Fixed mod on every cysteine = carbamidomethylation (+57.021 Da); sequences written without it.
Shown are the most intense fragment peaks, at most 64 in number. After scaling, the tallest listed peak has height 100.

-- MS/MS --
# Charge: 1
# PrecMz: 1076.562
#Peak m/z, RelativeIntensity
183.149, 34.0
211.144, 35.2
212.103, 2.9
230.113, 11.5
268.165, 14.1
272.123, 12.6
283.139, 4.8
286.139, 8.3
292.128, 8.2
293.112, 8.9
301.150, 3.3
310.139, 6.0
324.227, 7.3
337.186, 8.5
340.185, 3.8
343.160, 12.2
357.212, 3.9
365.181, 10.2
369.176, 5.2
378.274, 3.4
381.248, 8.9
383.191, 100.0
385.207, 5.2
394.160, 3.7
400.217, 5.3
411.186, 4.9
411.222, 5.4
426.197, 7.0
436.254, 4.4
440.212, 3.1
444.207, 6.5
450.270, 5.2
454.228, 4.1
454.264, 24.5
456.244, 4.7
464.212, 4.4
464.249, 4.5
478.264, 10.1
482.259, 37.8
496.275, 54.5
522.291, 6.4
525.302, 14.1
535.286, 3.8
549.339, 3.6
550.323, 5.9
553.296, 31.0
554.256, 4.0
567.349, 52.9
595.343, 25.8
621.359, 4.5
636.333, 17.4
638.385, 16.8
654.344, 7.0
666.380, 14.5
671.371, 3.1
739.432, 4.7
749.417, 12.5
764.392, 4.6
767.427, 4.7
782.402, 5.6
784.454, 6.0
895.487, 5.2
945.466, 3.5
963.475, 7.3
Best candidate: LPIGDVATQY
Chance of being right: 0.99
Alternatives: nothing close
Calculated monoisotopic mass: 1075.5550 Da | Backbone bonds with an ion: 9 of 9 | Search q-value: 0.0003 | Source protein: T-complex protein 1 subunit eta (CCT7, Q99832) | Observed mass: 1075.555 Da | Order not shown by the fragments: none
What each peak is: 383.191 [PIGD internal], 496.275 [b5], 567.349 [a6], 482.259 [PIGDV internal], 211.144 [b2], 183.149 [a2], 553.296 [PIGDVA internal], 595.343 [b6], 638.385 [a7], 666.380 [b7], 268.165 [PIG internal], 272.123 [GDV internal], 749.417 [b8-H2O], 343.160 [GDVA internal], 478.264 [b5-H2O], 381.248 [b4], 286.139 [IGD internal], 292.128 [y2-H2O], 324.227 [b3], 963.475 [y9], 310.139 [y2], 400.217 [VATQ internal], 895.487 [b9], 385.207 [IGDV internal], 411.186 [y3], 283.139 [ATQ-H2O internal], 767.427 [b8], 739.432 [a8], 464.212 [y4-H2O], 945.466 [y9-H2O], 301.150 [ATQ internal]

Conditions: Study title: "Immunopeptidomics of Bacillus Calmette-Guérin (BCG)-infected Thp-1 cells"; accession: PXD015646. Conditions of this sample: organism: Homo sapiens infected with Mycobacterium bovis BCG; strain: THP-1; material: macrophage-like cells (PMA-differentiated); treatment: infection with BCG-GFP; extract: HLA class I-bound peptides (W6/32 immunoprecipitation); fraction: pooled odd HPLC fractions. Digestion enzyme: none used. The measurements were made on Orbitrap Fusion Lumos.